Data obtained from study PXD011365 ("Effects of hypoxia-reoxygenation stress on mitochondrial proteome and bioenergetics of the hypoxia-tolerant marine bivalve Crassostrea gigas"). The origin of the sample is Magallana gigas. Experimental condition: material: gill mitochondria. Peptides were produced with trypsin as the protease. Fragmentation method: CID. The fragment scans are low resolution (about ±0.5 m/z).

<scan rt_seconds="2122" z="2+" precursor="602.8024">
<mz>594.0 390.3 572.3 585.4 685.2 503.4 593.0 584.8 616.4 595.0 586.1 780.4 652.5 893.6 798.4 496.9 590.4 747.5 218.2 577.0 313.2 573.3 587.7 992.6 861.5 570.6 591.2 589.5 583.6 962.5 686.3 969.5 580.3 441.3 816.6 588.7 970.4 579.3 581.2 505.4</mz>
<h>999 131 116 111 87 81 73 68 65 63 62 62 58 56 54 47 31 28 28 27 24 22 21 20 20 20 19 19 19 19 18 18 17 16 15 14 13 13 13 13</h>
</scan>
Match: QNTNMLLGDAK
Certainty: 0.99
PTMs: none
Elemental formula: C49H85N15O18S
Precursor error: -1.3 ppm
Matched intensity: 63%
Bonds covered: 5 of 10
Taxon: Magallana gigas
Residues the ladder does not order: Q1-N4, G8-D9, A10-K11
Explained peaks:
mz,ion
218.2,y2
390.3,y4
441.3,b4-NH3
503.4,y5
572.3,b5-NH3
573.3,b5-NH3 iso1
594.0,precursor-H2O²⁺
616.4,y6
685.2,b6-NH3
686.3,b6-NH3 iso1
747.5,y7
798.4,b7-NH3